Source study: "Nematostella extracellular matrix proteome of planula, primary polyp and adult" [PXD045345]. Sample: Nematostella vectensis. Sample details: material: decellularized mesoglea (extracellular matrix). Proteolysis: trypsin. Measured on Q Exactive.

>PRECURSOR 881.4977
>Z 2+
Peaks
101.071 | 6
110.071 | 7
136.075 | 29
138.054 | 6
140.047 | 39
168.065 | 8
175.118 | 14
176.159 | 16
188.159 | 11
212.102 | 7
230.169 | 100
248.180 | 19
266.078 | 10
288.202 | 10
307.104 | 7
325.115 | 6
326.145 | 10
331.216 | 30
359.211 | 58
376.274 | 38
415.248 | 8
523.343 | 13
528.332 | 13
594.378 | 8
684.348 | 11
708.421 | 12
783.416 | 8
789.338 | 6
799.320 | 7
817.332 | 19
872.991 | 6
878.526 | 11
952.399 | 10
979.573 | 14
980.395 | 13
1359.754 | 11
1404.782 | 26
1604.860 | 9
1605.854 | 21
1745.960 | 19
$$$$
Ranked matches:
  (+229.16)-EPNNVTGLNAFK(+229.16)	secure
Elemental formula: C73[13C]8H130N18[15N]2O23
Precursor error: -1.0 ppm
Explained intensity: 46%
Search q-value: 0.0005
Protein: Large ribosomal subunit protein eL28 (NEMVEDRAFT_v1g236761, A7RYT2)
Residues: 28-39
Peak identities: 230.17 = cleaved tag, 326.15 = internal PNN, 331.22 = a1, 359.21 = b1, 376.27 = y1, 523.34 = y2, 594.38 = y3, 684.35 = b4, 708.42 = y4, 783.42 = b5, 878.53 = y6, 979.57 = y7